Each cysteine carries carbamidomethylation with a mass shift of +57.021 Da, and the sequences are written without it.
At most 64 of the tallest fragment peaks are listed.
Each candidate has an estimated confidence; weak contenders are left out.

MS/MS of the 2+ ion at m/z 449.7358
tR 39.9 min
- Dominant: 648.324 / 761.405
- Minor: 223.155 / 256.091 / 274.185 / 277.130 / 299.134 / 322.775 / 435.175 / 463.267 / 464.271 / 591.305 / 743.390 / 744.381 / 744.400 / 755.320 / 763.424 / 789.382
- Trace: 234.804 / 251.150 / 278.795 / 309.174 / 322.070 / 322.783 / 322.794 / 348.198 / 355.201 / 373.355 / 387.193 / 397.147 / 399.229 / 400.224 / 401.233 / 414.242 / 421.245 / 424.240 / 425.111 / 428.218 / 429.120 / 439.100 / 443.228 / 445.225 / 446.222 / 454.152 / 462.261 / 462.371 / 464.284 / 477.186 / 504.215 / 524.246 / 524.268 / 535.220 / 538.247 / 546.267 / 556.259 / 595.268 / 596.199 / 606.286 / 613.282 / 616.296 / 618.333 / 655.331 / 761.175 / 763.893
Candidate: HLGESTVR [almost certain]
Modifications: none | Calculated mass: 897.4668 Da | Mass error: -10.9 ppm | Share of listed intensity explained: 55% | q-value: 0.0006 | Peptide ends: one end was not made by the enzyme | Order not shown by the fragments: V7-R8
Labelled peaks:
| m/z | ion |
|---|---|
| 223.155 | a2 |
| 251.150 | b2 |
| 274.185 | y2 |
| 462.261 | y4 |
| 524.246 | b5 |
| 591.305 | y5 |
| 648.324 | y6 |
| 743.390 | y7-H2O |
| 744.381 | y7-NH3 |
| 761.405 | y7 |

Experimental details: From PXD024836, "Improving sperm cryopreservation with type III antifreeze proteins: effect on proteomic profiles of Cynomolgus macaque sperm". Digestion protease: trypsin. MS/MS acquired on timsTOF Pro.